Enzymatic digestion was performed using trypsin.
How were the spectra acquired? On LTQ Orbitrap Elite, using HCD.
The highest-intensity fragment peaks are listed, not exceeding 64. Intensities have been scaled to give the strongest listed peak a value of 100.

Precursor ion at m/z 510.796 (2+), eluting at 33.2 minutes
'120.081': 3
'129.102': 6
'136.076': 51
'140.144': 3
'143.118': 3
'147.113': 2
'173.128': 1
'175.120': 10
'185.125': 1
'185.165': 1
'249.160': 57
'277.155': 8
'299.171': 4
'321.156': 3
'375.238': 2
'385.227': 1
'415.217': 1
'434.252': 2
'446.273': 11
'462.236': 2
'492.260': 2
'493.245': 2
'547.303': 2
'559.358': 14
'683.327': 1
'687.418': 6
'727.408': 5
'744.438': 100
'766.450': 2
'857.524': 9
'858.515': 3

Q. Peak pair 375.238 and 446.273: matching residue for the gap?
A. Delta = 71.035; match: alanine (A) (residue mass 71.037).

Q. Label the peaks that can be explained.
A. {"744.438": "y7", "249.160": "a2", "136.076": "imm. Y", "559.358": "y5", "446.273": "y4", "175.120": "y1", "857.524": "y8", "277.155": "b2", "687.418": "y6", "727.408": "y7-NH3", "299.171": "internal-IGQ", "375.238": "y3", "462.236": "b4"}

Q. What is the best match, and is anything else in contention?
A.
* YIGQLASLR (0.99)

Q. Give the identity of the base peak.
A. The ion observed at m/z 744.438 is y7. It represents the last 7 residues (GQLASLR), charge 1+.